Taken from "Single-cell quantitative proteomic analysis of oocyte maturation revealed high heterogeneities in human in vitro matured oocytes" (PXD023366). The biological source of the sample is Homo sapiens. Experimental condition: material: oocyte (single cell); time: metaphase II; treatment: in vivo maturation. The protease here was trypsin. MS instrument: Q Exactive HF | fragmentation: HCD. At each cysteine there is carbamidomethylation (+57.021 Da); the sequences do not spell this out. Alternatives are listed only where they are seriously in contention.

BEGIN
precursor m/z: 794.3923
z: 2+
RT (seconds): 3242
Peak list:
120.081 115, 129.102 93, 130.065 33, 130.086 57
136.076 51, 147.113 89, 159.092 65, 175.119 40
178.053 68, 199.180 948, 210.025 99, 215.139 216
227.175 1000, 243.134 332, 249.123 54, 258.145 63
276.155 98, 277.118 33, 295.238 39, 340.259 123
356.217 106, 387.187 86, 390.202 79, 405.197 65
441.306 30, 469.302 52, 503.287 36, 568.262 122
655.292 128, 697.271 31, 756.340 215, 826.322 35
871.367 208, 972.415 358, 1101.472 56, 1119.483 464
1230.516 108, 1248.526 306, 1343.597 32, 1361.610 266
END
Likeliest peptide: LLLEFTDTSYEEK
Reliability: almost certain, 99%
Molecular formula: C72H110N14O26
Precursor mass error: -1.0 ppm
Backbone bonds with an ion: 11 of 12
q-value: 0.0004
From protein: Glutathione S-transferase Mu 3 (GSTM3, P21266)
Protein positions: 23-35
Organism: Homo sapiens
What each peak is: {"immonium F": 120.08, "y1-H2O": 129.10, "y1-NH3": 130.09, "immonium Y": 136.08, "y1": 147.11, "a2": 199.18, "LE-CO internal": 215.14, "b2": 227.18, "LE internal": 243.13, "FT internal": 249.12, "y2-H2O": 258.15, "y2": 276.16, "EF internal": 277.12, "b3": 340.26, "LLE internal": 356.22, "y3-H2O": 387.19, "LEF internal": 390.20, "y3": 405.20, "a4": 441.31, "b4": 469.30, "LLEF internal": 503.29, "y4": 568.26, "y5": 655.29, "y6": 756.34, "y7": 871.37, "y8": 972.42, "y9-H2O": 1101.47, "y9": 1119.48, "y10-H2O": 1230.52, "y10": 1248.53, "y11-H2O": 1343.60, "y11": 1361.61}